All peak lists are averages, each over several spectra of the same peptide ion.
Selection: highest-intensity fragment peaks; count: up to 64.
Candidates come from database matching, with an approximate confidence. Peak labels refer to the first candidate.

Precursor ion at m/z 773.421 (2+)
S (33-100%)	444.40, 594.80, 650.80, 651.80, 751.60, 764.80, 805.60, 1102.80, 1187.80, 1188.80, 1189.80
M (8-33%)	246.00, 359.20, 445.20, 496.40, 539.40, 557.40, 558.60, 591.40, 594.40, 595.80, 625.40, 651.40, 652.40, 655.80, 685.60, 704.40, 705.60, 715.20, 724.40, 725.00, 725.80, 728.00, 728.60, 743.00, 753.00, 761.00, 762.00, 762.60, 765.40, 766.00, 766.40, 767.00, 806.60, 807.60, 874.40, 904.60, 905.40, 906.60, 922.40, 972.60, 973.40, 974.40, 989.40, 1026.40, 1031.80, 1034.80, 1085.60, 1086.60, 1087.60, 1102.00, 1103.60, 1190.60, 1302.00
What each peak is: 444.40 = y4; 557.40 = y5 +L; 704.40 = y6 +F; 805.60 = y7 +T; 904.60 = y8 +V; 1187.80 = y11 +PGE; 594.80 = y11++; 650.80 = y12++ +L; 246.00 = b2 +MN; 359.20 = b3 +L; 989.40 = b9; 1102.80 = b10 +L; 539.40 = y5-H2O; 496.40 = b5-NH3; 625.40 = b6-NH3; 724.40 = b7-NH3; 972.60 = b9-NH3; 1085.60 = b10-NH3; 764.80 = precursor-H2O++; 445.20 = y4 isotope; 806.60 = y7 isotope; 905.40 = y8 isotope; 1188.80 = y11 isotope
First choice: MNLPGEVTFLPLSK
Match confidence: 0.99
Modified residues: none
Elemental formula: C71H116N16O20S
Matched intensity: 49%
Cleavages seen: 7 of 13

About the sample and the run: Species: Danio rerio. Fragmentation technique: CID. Low-resolution MS/MS; allow 0.5 m/z on fragment masses.